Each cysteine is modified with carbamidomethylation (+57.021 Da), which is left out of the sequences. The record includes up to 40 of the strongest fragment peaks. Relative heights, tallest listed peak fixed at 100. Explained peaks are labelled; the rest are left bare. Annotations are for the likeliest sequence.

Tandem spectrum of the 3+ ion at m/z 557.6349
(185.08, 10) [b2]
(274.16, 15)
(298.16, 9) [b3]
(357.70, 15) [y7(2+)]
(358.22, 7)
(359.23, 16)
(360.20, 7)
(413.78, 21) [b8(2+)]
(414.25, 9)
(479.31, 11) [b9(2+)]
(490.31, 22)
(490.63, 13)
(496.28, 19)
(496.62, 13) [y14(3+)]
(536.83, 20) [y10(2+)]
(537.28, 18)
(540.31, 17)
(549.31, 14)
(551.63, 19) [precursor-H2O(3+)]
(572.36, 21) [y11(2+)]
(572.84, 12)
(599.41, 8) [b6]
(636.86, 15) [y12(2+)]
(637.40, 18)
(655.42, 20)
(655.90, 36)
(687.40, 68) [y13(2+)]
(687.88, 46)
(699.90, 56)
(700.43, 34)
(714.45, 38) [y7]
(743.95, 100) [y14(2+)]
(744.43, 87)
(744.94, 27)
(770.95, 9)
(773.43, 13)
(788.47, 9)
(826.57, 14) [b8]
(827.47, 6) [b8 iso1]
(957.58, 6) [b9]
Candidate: ALLTEAARMPGLDGQK, 90%
Modifications: none | Precursor error: +0.4 ppm | Neutral mass: 1669.883 Da | Order not fixed by the main ion series: A1-L2, A7-R8, P10-K16

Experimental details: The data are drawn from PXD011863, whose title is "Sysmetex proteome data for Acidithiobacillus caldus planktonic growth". Biological source: Acidithiobacillus caldus. Recorded for this sample: material: planktonic cells. Digestion enzyme: trypsin. The instrument was LTQ Orbitrap Elite. Fragment masses are of low resolution, good to about 0.5 m/z.